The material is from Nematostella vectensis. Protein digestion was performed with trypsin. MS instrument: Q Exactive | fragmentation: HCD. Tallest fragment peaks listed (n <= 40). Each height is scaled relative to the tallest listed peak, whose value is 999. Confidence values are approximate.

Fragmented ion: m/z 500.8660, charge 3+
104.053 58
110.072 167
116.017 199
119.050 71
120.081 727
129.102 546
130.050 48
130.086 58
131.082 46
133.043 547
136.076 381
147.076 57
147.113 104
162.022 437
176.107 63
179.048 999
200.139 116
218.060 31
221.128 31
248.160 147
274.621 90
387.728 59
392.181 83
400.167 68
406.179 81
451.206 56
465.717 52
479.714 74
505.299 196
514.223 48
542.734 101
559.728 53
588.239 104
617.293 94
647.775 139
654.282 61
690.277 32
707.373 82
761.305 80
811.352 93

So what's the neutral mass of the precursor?
1499.576 Da = 3 × (m/z − 1.00728).

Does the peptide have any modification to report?
Yes, list carbamidomethylation on C5, carbamidomethylation on C9 and carbamidomethylation on C12.

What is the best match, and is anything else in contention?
{"AKENC[Carbamidomethyl]AHFC[Carbamidomethyl]GFC[Carbamidomethyl]": 0.99}

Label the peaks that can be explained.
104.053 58 ?
110.072 167 immonium H
116.017 199 ?
119.050 71 ?
120.081 727 immonium F
129.102 546 ?
130.050 48 ?
130.086 58 ?
131.082 46 ?
133.043 547 immonium C(cam)
136.076 381 ?
147.076 57 ?
147.113 104 ?
162.022 437 ?
176.107 63 ?
179.048 999 y1
200.139 116 b2
218.060 31 ?
221.128 31 ?
248.160 147 ?
274.621 90 ?
387.728 59 ?
392.181 83 ?
400.167 68 ?
406.179 81 b7(2+)
451.206 56 ?
465.717 52 ?
479.714 74 b8(2+)
505.299 196 ?
514.223 48 ?
542.734 101 ?
559.728 53 b9(2+)
588.239 104 b10(2+)
617.293 94 ?
647.775 139 ?
654.282 61 ?
690.277 32 ?
707.373 82 ?
761.305 80 ?
811.352 93 b7